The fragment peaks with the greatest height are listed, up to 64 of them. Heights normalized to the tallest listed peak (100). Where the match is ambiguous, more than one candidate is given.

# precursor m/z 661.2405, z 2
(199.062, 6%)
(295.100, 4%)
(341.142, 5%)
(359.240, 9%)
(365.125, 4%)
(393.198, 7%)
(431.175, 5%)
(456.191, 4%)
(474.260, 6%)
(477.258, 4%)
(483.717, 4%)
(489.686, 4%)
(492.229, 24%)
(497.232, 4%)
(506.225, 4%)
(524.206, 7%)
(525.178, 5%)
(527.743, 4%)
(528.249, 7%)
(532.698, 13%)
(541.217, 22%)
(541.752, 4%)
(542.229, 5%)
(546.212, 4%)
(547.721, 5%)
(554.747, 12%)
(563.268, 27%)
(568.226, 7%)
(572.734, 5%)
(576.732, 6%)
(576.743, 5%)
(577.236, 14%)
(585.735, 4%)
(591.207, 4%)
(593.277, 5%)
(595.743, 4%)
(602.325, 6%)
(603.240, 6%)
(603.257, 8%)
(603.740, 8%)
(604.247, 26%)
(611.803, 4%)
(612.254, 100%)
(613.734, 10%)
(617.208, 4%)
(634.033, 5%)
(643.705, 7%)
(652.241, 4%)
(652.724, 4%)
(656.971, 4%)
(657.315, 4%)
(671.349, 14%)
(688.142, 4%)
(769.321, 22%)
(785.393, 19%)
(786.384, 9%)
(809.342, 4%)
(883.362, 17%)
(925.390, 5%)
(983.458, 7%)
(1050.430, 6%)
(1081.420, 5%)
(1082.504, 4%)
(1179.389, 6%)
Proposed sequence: AAS[+79.9663]ENS[+79.9663]QDALR
Confidence: 99%
Mods: phosphorylation on S3 and phosphorylation on S6; Elemental formula: C45H78N16O26P2; Calculated monoisotopic mass: 1320.4748 Da; Error: -6.3 ppm; Intensity explained: 44%; Cleavages seen: 6 of 10; Protein match: DNA-binding protein Ikaros (IKZF1, Q13422); Location: 440-450; Organism: Homo sapiens; Precursor neutral mass: 1320.466 Da; Residues the ladder does not order: S3-E4, A9-R11
Fragment matches:
m/z 359.240: y3 +ALR
m/z 474.260: y4 +D
m/z 602.325: y5 +Q
m/z 769.321: y6 +S[+79.9663]
m/z 883.362: y7 +N
m/z 1179.389: y9 +S[+79.9663]E
m/z 671.349: y6-H3PO4
m/z 785.393: y7-H3PO4
m/z 393.198: y7-H3PO4++
m/z 1081.420: y9-H3PO4
m/z 541.217: y9-H3PO4++
m/z 576.743: y10-H3PO4++
m/z 617.208: y10-NH3++
m/z 341.142: b4-H3PO4
m/z 612.254: prec-H3PO4++
m/z 652.241: prec-H2O++
m/z 652.724: prec-NH3++

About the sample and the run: Origin (species): Homo sapiens. The sample was digested using trypsin. These spectra were measured on autoflex.